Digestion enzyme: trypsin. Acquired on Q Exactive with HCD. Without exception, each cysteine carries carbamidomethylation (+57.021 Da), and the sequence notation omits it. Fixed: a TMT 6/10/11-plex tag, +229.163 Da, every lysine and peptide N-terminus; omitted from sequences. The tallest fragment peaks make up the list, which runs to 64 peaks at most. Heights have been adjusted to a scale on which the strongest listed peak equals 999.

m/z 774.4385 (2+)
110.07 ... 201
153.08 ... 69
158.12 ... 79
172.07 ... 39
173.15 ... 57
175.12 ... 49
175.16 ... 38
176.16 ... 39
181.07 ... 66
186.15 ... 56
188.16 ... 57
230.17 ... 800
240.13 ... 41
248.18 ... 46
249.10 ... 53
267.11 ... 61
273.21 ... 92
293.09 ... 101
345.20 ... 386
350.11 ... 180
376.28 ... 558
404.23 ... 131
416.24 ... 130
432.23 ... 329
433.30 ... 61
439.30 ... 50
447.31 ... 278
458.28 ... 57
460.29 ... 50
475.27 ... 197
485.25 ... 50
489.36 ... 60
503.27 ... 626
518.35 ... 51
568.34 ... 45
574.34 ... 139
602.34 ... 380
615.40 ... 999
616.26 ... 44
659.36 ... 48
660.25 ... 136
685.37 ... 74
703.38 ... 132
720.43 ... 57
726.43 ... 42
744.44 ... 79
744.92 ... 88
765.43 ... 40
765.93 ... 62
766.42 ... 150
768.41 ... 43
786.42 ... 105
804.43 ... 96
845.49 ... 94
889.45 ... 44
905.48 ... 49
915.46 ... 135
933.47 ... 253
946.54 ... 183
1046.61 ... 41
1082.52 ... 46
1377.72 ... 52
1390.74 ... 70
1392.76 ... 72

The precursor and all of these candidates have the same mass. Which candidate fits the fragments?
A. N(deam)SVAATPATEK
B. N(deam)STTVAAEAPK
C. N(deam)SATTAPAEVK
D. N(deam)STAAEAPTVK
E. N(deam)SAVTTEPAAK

E, that is, N(deam)SAVTTEPAAK. Looking at matched b and y ions, we get 5 for A, 6 for B, 5 for C, 4 for D and 14 for E.

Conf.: almost certain
Assignments:
- 615.40: y4
- 230.17: intact tag
- 503.27: b3
- 376.28: y1
- 345.20: b1
- 602.34: b4
- 432.23: b2
- 447.31: y2
- 933.47: b7
- 475.27: a3
- 946.54: y7
- 574.34: a4
- 915.46: b7-H2O
- 703.38: b5
- 404.23: a2
- 786.42: b6-H2O
- 804.43: b6
- 845.49: y6
- 744.44: y5
- 685.37: b5-H2O
- 765.93: p-H2O++ 13C
- 518.35: y3
- 485.25: b3-H2O
- 905.48: a7
- 726.43: y5-H2O
- 240.13: PAA internal
- 765.43: p-H2O++